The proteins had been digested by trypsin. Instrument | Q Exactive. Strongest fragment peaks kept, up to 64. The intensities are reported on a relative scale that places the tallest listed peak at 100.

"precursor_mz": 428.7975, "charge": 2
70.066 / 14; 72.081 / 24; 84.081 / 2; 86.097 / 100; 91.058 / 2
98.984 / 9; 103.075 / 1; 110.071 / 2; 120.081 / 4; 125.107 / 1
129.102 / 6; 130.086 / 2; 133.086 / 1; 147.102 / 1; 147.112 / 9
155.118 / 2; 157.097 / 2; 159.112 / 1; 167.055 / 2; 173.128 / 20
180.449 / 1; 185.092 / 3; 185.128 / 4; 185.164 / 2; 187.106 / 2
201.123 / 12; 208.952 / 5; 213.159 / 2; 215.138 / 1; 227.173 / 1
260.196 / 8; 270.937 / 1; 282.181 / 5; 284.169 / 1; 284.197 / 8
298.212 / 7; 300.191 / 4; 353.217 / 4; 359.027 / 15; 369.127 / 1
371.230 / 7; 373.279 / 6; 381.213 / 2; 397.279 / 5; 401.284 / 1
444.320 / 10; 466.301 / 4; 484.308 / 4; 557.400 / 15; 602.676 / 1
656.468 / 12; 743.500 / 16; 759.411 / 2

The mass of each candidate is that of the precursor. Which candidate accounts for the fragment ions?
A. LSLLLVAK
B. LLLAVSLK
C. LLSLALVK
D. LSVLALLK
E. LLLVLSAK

Chosen: D (LSVLALLK). Tally of matched b and y ions: 4 for A, 4 for B, 3 for C, 10 for D and 3 for E.

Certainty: confident
Fragment assignments: 72.081 is immonium V | 84.081 is immonium K-NH3 | 86.097 is immonium L/I | 129.102 is y1-H2O | 130.086 is y1-NH3 | 147.112 is y1 | 159.112 is internal SV-CO | 173.128 is a2 | 185.128 is internal LA | 185.164 is internal VL-CO | 187.106 is internal SV | 201.123 is b2 | 213.159 is internal VL | 227.173 is internal LL | 260.196 is y2 | 282.181 is b3-H2O | 284.197 is internal VLA | 298.212 is internal LAL | 300.191 is b3 | 371.230 is internal SVLA | 373.279 is y3 | 397.279 is internal VLAL | 444.320 is y4 | 466.301 is b5-H2O | 484.308 is b5 | 557.400 is y5 | 656.468 is y6 | 743.500 is y7